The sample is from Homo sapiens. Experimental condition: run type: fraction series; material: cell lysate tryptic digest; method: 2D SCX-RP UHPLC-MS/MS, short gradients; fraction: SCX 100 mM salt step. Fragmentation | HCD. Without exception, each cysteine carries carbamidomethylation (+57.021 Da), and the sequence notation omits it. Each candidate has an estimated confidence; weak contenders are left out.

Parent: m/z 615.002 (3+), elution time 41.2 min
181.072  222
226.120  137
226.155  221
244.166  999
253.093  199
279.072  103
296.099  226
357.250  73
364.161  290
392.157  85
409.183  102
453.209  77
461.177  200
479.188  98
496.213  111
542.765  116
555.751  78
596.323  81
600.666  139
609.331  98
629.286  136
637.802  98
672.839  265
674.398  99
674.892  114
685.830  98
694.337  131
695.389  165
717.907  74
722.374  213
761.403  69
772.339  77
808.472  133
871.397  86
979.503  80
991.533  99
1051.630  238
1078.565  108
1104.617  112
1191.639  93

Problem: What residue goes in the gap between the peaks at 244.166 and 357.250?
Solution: The residue matching the gap of 113.084 is leucine or isoleucine (L/I), residue mass 113.084.

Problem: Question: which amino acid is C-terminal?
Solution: That is lysine (K).

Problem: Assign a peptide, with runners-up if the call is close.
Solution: {"(+43.01)-HDISPQAPTHFLVIPK": "99%"}

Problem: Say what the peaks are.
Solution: 244.166 = y2 | 1051.630 = y9 | 296.099 = b2 | 181.072 = b1 | 226.155 = y2-H2O | 695.389 = int. PTHFLV | 226.120 = int. PQ | 629.286 = b11-NH3^2+ | 694.337 = b12^2+ | 496.213 = b4 | 409.183 = b3 | 674.398 = y12^2+ | 637.802 = b11^2+ | 685.830 = b12-NH3^2+ | 609.331 = precursor-NH3^3+ | 871.397 = b8-H2O | 596.323 = int. PTHFL | 555.751 = b10-NH3^2+ | 717.907 = y13^2+ | 357.250 = y3